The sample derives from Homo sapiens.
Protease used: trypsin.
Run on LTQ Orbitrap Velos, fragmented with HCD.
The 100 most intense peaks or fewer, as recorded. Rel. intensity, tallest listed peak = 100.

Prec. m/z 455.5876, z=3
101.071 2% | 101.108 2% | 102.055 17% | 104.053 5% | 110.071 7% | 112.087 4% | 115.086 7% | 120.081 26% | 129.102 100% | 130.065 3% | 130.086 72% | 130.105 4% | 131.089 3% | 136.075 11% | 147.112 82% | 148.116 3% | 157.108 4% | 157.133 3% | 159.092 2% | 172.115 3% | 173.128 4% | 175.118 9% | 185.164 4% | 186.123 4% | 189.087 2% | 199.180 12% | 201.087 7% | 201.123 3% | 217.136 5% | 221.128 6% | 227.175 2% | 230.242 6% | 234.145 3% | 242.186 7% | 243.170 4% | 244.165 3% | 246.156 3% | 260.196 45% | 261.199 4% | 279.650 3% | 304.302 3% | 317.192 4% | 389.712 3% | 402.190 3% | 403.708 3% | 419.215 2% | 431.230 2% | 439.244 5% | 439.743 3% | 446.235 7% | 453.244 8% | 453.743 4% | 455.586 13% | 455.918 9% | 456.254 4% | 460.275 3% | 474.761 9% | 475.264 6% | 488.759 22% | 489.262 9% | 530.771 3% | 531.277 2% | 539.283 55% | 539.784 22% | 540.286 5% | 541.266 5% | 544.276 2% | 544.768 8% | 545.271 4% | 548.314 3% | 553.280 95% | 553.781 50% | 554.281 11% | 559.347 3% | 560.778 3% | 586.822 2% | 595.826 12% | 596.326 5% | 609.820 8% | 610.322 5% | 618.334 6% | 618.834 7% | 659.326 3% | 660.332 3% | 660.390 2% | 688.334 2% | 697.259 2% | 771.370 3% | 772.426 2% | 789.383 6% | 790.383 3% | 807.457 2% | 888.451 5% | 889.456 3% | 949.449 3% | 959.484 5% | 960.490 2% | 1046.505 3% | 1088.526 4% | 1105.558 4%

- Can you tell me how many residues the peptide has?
  Length: 11 residues.

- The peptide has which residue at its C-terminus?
  Residue: lysine (K).

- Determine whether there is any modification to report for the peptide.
  No, there is none to report.

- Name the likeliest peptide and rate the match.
  RMNRFTVAELK
Probability correct: 99%

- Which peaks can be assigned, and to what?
  101.11: K immonium
102.06: E immonium
104.05: M immonium
112.09: R-NH3 immonium
120.08: F immonium
129.10: y1-H2O
130.09: y1-NH3
130.11: y1-H2O isotope
131.09: y1-NH3 isotope
147.11: y1
148.12: y1 isotope
173.13: int. TV-CO
201.09: int. AE
201.12: int. TV
242.19: y2-H2O
243.17: y2-NH3
260.20: y2
261.20: y2 isotope
279.65: b4 2+
402.19: b3
403.71: b6 2+
453.24: b7 2+
453.74: b7 2+ isotope
455.59: precursor 3+
455.92: precursor 3+ isotope
456.25: precursor 3+ 2nd isotope
460.28: y4
488.76: b8 2+
489.26: b8 2+ isotope
541.27: b4-NH3
544.28: b9-H2O 2+
544.77: b9-NH3 2+
545.27: b9-NH3 2+ isotope
553.28: b9 2+
553.78: b9 2+ isotope
554.28: b9 2+ 2nd isotope
559.35: y5
609.82: b10 2+
610.32: b10 2+ isotope
660.39: y6
688.33: b5-NH3
789.38: b6-NH3
790.38: b6-NH3 isotope
807.46: y7
888.45: b7-NH3
889.46: b7-NH3 isotope
959.48: b8-NH3
960.49: b8-NH3 isotope
1088.53: b9-NH3
1105.56: b9